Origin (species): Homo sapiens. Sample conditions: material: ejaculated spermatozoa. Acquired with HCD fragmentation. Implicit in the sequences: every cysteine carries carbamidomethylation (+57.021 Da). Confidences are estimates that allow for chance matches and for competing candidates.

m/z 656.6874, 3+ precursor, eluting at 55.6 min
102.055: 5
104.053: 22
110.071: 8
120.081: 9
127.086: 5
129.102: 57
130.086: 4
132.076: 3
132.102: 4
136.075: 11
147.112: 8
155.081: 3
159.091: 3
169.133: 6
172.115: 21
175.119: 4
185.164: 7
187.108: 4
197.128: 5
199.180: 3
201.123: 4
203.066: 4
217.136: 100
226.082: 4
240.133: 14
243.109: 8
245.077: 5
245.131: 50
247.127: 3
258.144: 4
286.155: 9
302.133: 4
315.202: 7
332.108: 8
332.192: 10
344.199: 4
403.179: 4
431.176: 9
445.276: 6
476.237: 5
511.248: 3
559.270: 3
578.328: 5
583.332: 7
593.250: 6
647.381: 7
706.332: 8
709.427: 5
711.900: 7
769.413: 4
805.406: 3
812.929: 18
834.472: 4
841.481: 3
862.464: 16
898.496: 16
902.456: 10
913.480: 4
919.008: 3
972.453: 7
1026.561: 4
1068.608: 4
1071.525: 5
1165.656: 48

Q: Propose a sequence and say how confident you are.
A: MLVSDEKPGIGGEPLLGQK - confident

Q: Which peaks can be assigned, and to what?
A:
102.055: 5 [immonium E]
104.053: 22 [immonium M]
110.071: 8 [unassigned]
120.081: 9 [unassigned]
127.086: 5 [int(PG-28)]
129.102: 57 [y1-18]
130.086: 4 [y1-17]
132.076: 3 [unassigned]
132.102: 4 [unassigned]
136.075: 11 [unassigned]
147.112: 8 [y1]
155.081: 3 [int(PG)]
159.091: 3 [unassigned]
169.133: 6 [unassigned]
172.115: 21 [unassigned]
175.119: 4 [unassigned]
185.164: 7 [unassigned]
187.108: 4 [int(VS)]
197.128: 5 [unassigned]
199.180: 3 [unassigned]
201.123: 4 [unassigned]
203.066: 4 [int(SD)]
217.136: 100 [a2]
226.082: 4 [unassigned]
240.133: 14 [unassigned]
243.109: 8 [unassigned]
245.077: 5 [int(DE)]
245.131: 50 [b2]
247.127: 3 [unassigned]
258.144: 4 [y2-17]
286.155: 9 [unassigned]
302.133: 4 [int(VSD)]
315.202: 7 [unassigned]
332.108: 8 [int(SDE)]
332.192: 10 [y3]
344.199: 4 [b3]
403.179: 4 [unassigned]
431.176: 9 [int(VSDE)]
445.276: 6 [y4]
476.237: 5 [unassigned]
511.248: 3 [int(PGIGGE)]
559.270: 3 [unassigned]
578.328: 5 [unassigned]
583.332: 7 [y12^2]
593.250: 6 [unassigned]
647.381: 7 [y13^2]
706.332: 8 [unassigned]
709.427: 5 [unassigned]
711.900: 7 [y14^2]
769.413: 4 [y15^2]
805.406: 3 [unassigned]
812.929: 18 [y16^2]
834.472: 4 [unassigned]
841.481: 3 [y8]
862.464: 16 [y17^2]
898.496: 16 [y9]
902.456: 10 [unassigned]
913.480: 4 [unassigned]
919.008: 3 [y18^2]
972.453: 7 [unassigned]
1026.561: 4 [unassigned]
1068.608: 4 [y11]
1071.525: 5 [unassigned]
1165.656: 48 [y12]